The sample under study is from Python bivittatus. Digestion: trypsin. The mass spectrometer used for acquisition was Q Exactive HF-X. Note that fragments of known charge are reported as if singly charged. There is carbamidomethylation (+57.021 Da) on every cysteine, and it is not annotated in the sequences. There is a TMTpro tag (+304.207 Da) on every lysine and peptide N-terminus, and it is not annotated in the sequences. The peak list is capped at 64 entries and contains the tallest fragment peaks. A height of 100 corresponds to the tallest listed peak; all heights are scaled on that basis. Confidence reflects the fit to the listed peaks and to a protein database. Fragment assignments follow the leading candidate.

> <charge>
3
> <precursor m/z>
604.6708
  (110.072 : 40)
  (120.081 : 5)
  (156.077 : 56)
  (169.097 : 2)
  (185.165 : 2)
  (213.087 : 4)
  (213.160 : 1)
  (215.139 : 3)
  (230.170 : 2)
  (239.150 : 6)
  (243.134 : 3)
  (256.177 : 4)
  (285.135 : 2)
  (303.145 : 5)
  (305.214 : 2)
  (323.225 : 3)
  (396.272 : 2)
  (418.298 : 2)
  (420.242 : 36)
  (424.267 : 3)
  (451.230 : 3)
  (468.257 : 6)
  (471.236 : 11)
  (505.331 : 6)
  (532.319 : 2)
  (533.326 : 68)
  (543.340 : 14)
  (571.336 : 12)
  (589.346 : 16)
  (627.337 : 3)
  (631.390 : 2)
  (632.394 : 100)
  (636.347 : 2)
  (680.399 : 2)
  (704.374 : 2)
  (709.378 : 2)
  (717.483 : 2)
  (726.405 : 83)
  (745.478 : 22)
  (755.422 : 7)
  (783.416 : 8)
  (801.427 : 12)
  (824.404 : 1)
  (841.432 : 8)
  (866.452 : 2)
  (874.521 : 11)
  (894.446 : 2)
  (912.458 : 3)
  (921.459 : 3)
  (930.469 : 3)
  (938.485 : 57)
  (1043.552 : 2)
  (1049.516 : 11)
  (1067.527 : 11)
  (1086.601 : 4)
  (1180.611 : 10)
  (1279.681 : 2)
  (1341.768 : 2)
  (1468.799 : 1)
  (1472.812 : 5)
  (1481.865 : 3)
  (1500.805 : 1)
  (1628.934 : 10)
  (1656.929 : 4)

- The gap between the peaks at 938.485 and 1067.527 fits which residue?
  The observed gap, 129.042, agrees with the residue mass of glutamate (E), 129.043.

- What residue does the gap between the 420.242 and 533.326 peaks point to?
  The step is 113.084; leucine or isoleucine (L/I) has residue mass 113.084 and matches it.

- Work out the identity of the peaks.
  110.072 -> H immonium; 120.081 -> F immonium; 156.077 -> y1; 169.097 -> PA internal; 185.165 -> LV-CO internal; 213.087 -> PD internal; 213.160 -> LV internal; 215.139 -> IE-CO internal; 243.134 -> IE internal; 256.177 -> VR internal; 285.135 -> y2-H2O; 303.145 -> y2; 305.214 -> cleaved tag; 420.242 -> b1; 424.267 -> VRPA internal; 468.257 -> PDVR internal; 471.236 -> y4; 505.331 -> a2; 533.326 -> b2; 627.337 -> y5; 632.394 -> b3; 636.347 -> PDVRPA internal; 709.378 -> y6-NH3; 717.483 -> a4; 726.405 -> y6; 745.478 -> b4; 824.404 -> y7-NH3; 841.432 -> y7; 874.521 -> b5; 921.459 -> y8-NH3; 938.485 -> y8; 1049.516 -> y9-H2O; 1067.527 -> y9; 1086.601 -> b7; 1180.611 -> y10; 1279.681 -> y11; 1341.768 -> b9; 1628.934 -> a12; 1656.929 -> b12

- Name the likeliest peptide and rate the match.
  DLVIEPDVRPAFH
Estimated confidence: 99%